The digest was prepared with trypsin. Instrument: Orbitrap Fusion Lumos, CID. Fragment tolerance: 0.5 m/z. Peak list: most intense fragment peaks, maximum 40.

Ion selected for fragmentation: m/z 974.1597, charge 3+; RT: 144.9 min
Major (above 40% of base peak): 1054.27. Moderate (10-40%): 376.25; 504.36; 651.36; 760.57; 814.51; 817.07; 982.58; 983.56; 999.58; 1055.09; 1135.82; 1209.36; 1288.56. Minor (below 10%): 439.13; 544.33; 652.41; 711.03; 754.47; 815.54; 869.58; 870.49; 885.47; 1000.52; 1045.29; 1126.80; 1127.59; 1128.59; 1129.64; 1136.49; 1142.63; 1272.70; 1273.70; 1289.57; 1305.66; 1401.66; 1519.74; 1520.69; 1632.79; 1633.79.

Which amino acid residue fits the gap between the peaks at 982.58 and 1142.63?
The residue matching the gap of 160.05 is cysteine (C) with carbamidomethylation, residue mass 160.03.

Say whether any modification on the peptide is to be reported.
Yes, it bears a TMT 6/10/11-plex tag on the N-terminus, carbamidomethylation on C8, carbamidomethylation on C13 and a TMT 6/10/11-plex tag on K20.

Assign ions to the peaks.
376.25: y1; 504.36: y2; 544.33: b3; 651.36: y3; 652.41: y3 isotope; 711.03: b10 2+; 754.47: b5; 760.57: b11 2+; 814.51: y4; 815.54: y4 isotope; 817.07: b12 2+; 869.58: b6; 870.49: b6 isotope; 885.47: y5; 982.58: b7; 983.56: b7 isotope; 999.58: y6; 1000.52: y6 isotope; 1054.27: b16 2+; 1128.59: y7; 1129.64: y7 isotope; 1135.82: b17 2+; 1142.63: b8; 1209.36: b18 2+; 1288.56: y8; 1305.66: b9; 1401.66: y9; 1519.74: b11; 1520.69: b11 isotope; 1632.79: b12; 1633.79: b12 isotope

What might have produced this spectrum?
{"[TMT6plex]-LSNPLDIC[Carbamidomethyl]YDVLC[Carbamidomethyl]ENAYFQK[TMT6plex]": 0.99}

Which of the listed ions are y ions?
y1, y2, y3, y4, y5, y6, y7, y8 and y9.

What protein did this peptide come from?
WD repeat-containing protein 11 (WDR11, Q9BZH6), residues 959 to 978.

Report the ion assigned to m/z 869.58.
m/z 869.58: b6, the first 6 residues (LSNPLD), charge 1+.